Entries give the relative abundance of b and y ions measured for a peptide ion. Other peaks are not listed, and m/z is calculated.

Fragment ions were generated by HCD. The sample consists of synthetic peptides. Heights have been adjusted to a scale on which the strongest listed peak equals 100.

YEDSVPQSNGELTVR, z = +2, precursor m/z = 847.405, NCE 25
(175.119) 1 = y1 | (293.113) 7 = b2 | (408.140) 7 = b3 | (488.319) 1 = y4 | (495.172) 6 = b4 | (550.788) 19 = y10++ | (594.241) 9 = b5 | (600.323) 2 = y11++ | (674.383) 2 = y6 | (788.426) 2 = y7
(875.458) 4 = y8 | (1003.517) 2 = y9 | (1100.569) 100 = y10 | (1199.638) 2 = y11 | (1286.670) 1 = y12 | (1401.697) 2 = y13

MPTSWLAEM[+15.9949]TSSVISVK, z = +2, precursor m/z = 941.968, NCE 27
(147.113) 27 = y1 | (229.101) 8 = b2 | (246.181) 10 = y2 | (330.148) 28 = b3 | (333.213) 66 = y3 | (417.180) 15 = b4 | (446.297) 26 = y4 | (545.366) 11 = y5 | (603.260) 27 = b5 | (632.398) 9 = y6
(716.344) 40 = b6 | (719.430) 16 = y7 | (787.381) 18 = b7 | (820.477) 24 = y8 | (876.448) 27 = y16++ | (916.423) 11 = b8 | (967.513) 26 = y9 | (1063.459) 10 = b9 | (1096.555) 40 = y10 | (1167.593) 100 = y11
(1280.677) 60 = y12 | (1466.756) 22 = y13 | (1550.723) 10 = b14 | (1553.788) 15 = y14 | (1654.836) 13 = y15

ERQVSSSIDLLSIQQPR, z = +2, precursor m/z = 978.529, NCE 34
(175.119) 11 = y1 | (272.172) 22 = y2 | (286.151) 22 = b2 | (528.289) 11 = y4 | (728.405) 22 = y6 | (914.008) 78 = y16++ | (954.573) 100 = y8 | (1002.485) 100 = b9 | (1069.600) 22 = y9 | (1115.569) 11 = b10
(1182.684) 11 = y10 | (1228.653) 11 = b11 | (1269.716) 22 = y11 | (1356.748) 11 = y12 | (1443.780) 33 = y13 | (1542.849) 11 = y14 | (1670.907) 22 = y15

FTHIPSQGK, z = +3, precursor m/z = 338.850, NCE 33
(147.113) 27 = y1 | (193.595) 5 = b3++ | (204.134) 62 = y2 | (258.642) 20 = y5++ | (332.193) 24 = y3 | (386.182) 84 = b3 | (419.225) 72 = y4 | (499.266) 13 = b4 | (516.278) 100 = y5 | (629.362) 23 = y6

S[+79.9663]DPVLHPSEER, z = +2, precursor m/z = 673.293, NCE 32
(175.119) 8 = y1 | (304.162) 17 = y2 | (377.678) 10 = y6++ | (380.085) 1 = b3 | (433.204) 1 = y3 | (434.220) 8 = y7++ | (479.154) 3 = b4 | (483.754) 3 = y8++ | (520.236) 3 = y4 | (532.280) 64 = y9++
(589.794) 5 = y10++ | (617.289) 100 = y5 | (729.297) 3 = b6 | (754.348) 55 = y6 | (867.432) 33 = y7 | (966.500) 19 = y8 | (1063.553) 4 = y9

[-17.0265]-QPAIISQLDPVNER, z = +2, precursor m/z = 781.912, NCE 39
(175.119) 13 = y1 | (209.092) 4 = b2 | (304.162) 3 = y2 | (393.213) 21 = b4 | (418.204) 4 = y3 | (506.297) 4 = b5 | (593.329) 2 = b6 | (614.326) 100 = y5 | (729.353) 7 = y6 | (842.437) 5 = y7
(970.495) 4 = y8 | (1057.527) 23 = y9 | (1170.611) 10 = y10

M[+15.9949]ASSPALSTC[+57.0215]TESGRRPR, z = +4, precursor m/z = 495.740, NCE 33
(175.119) 12 = y1 | (219.080) 16 = b2 | (272.172) 6 = y2 | (364.717) 10 = y6++ | (373.521) 5 = y9+++ | (393.144) 8 = b4 | (407.204) 8 = y10+++ | (429.239) 4 = y7++ | (436.214) 20 = y11+++ | (473.909) 6 = y12+++
(479.762) 22 = y8++ | (497.588) 4 = y13+++ | (529.939) 36 = y14+++ | (558.950) 4 = y15+++ | (559.778) 36 = y9++ | (561.234) 15 = b6 | (610.302) 47 = y10++ | (653.818) 100 = y11++ | (674.318) 2 = b7 | (710.360) 39 = y12++
(745.878) 22 = y13++ | (794.405) 15 = y14++

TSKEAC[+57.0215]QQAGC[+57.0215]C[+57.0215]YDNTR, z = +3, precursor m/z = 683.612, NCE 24
(175.119) 6 = y1 | (189.087) 11 = b2 | (276.167) 9 = y2 | (317.182) 6 = b3 | (334.654) 2 = y5++ | (339.150) 3 = b6++ | (390.210) 16 = y3 | (403.179) 18 = b7++ | (414.669) 17 = y6++ | (446.225) 7 = b4
(467.208) 52 = b8++ | (494.684) 31 = y7++ | (502.727) 44 = b9++ | (505.237) 34 = y4 | (517.262) 18 = b5 | (523.195) 25 = y8++ | (531.238) 13 = b10++ | (558.714) 22 = y9++ | (611.253) 10 = b11++ | (622.743) 11 = y10++
(668.300) 50 = y5 | (677.292) 23 = b6 | (686.772) 8 = y11++ | (691.268) 5 = b12++ | (766.787) 13 = y12++ | (772.800) 3 = b13++ | (802.306) 3 = y13++ | (805.351) 21 = b7 | (828.331) 62 = y6 | (830.313) 8 = b14++
(866.827) 2 = y14++ | (887.335) 2 = b15++ | (930.875) 10 = y15++ | (933.409) 15 = b8 | (937.859) 1 = b16++ | (974.391) 4 = y16++ | (988.361) 28 = y7 | (1004.447) 15 = b9 | (1045.383) 100 = y8 | (1061.468) 10 = b10
(1116.420) 47 = y9 | (1221.499) 4 = b11 | (1244.478) 6 = y10

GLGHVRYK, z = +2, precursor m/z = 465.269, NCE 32
(147.113) 41 = y1 | (171.113) 22 = b2 | (310.176) 12 = y2 | (310.685) 7 = b6++ | (351.706) 52 = y5++ | (365.193) 12 = b4 | (380.217) 91 = y6++ | (436.759) 21 = y7++ | (466.277) 27 = y3 | (565.346) 78 = y4
(620.363) 8 = b6 | (702.405) 27 = y5 | (759.426) 100 = y6